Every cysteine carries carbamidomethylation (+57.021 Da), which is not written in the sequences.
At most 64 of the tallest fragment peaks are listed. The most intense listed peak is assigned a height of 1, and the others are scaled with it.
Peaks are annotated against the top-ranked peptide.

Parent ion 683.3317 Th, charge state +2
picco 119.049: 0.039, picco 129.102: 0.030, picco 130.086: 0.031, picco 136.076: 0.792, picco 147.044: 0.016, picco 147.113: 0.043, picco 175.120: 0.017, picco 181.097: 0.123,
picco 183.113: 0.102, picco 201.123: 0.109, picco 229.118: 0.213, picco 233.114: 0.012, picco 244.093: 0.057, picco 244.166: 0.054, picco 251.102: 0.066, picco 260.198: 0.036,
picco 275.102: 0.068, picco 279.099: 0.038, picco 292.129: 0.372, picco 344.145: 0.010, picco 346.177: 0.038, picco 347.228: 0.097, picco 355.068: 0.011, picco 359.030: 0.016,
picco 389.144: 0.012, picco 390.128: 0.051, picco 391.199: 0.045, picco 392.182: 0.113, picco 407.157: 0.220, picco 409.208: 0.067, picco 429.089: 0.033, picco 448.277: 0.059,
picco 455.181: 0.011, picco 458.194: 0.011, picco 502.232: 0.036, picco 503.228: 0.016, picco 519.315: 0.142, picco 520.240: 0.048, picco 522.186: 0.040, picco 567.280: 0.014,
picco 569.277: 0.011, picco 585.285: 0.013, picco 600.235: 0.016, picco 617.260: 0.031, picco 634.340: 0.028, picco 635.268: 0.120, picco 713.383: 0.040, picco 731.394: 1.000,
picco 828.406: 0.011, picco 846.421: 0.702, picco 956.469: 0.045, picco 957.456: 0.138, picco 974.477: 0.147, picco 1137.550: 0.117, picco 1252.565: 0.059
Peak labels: 147.113 -> y1, 260.198 -> y2, 347.228 -> y3, 448.277 -> y4, 519.315 -> y5, 634.340 -> y6, 731.394 -> y7, 846.421 -> y8, 974.477 -> y9, 1137.550 -> y10, 569.277 -> y10^2+, 1252.565 -> y11, 229.118 -> b2, 392.182 -> b3, 520.240 -> b4, 635.268 -> b5, 129.102 -> y1-H2O, 130.086 -> y1-NH3, 713.383 -> y7-H2O, 828.406 -> y8-H2O, 956.469 -> y9-H2O, 957.456 -> y9-NH3, 502.232 -> b4-H2O, 617.260 -> b5-H2O, 201.123 -> a2, 244.093 -> internal QD, 251.102 -> internal DY-CO, 279.099 -> internal DY, 292.129 -> internal YQ, 407.157 -> internal DYQ, 522.186 -> internal DYQD, 585.285 -> internal PDATSL, 136.076 -> Y immonium
Likeliest peptide: LDYQDPDATSLK
P(correct): 0.99
Modified residues: none | Mass error: +2.1 ppm | Explained intensity: 87% | Protein's organism: Homo sapiens | Neutral mass: 1364.649 Da | Residues the ladder does not order: none

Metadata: The analysed material came from Homo sapiens. Fragment ions were generated by HCD.